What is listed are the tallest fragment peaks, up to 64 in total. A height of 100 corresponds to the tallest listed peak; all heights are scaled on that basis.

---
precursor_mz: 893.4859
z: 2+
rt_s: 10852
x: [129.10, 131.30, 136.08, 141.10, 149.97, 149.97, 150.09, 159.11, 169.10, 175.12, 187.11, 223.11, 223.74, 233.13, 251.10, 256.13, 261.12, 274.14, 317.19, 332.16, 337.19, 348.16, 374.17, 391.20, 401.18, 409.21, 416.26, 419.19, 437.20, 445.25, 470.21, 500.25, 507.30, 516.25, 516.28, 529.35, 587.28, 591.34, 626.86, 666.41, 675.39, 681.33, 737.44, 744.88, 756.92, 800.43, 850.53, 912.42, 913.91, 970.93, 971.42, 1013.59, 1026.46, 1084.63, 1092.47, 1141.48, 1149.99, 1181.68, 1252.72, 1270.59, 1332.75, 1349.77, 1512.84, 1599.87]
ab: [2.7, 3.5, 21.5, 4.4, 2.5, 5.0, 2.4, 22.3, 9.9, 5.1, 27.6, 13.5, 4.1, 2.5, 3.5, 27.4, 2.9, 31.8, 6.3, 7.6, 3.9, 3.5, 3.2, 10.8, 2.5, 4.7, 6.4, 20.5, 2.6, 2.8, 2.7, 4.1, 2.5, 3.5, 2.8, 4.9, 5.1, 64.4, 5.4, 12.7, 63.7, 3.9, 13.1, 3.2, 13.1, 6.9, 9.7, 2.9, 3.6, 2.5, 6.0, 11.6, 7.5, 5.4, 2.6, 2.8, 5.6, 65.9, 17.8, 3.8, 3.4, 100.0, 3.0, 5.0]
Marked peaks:
136.08  Imm-Y
159.11  a2
169.10  b2-H2O
175.12  y1
187.11  b2
223.11  int(SY-CO)
233.13  int(YP-CO)
251.10  int(SY)
256.13  b3-H2O
261.12  int(YP)
274.14  b3
317.19  y3
332.16  int(YPA)
337.19  int(PAPA)
348.16  int(SYP)
409.21  a4
416.26  y4
419.19  b4-H2O
437.20  b4
445.25  int(PAYL)
500.25  int(PAPAY)
507.30  y9++
516.25  b5-H2O
516.28  int(PAYLA)
529.35  y5
587.28  b6-H2O
591.34  y11++
626.86  y12++
666.41  y6
675.39  y13++
737.44  y7
756.92  y14++
800.43  y15++
850.53  y8
1013.59  y9
1084.63  y10
1181.68  y11
1252.72  y12
1332.75  y13-NH3
1349.77  y13
1512.84  y14
1599.87  y15
Putative IDs:
  SVSYPAPAYLAHLVAAR - high
Error: -0.1 ppm
Intensity explained: 88%
Bond coverage: 14 of 16
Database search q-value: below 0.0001
Order not shown by the fragments: S1-V2

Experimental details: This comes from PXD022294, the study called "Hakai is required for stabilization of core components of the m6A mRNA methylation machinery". Taxon: Drosophila melanogaster. Experimental condition: strain: S2R+; material: cells; genotype: control knockdown (lacZ dsRNA). The protease here was trypsin. The mass spectrometer used was Q Exactive Plus, with HCD as the fragmentation method.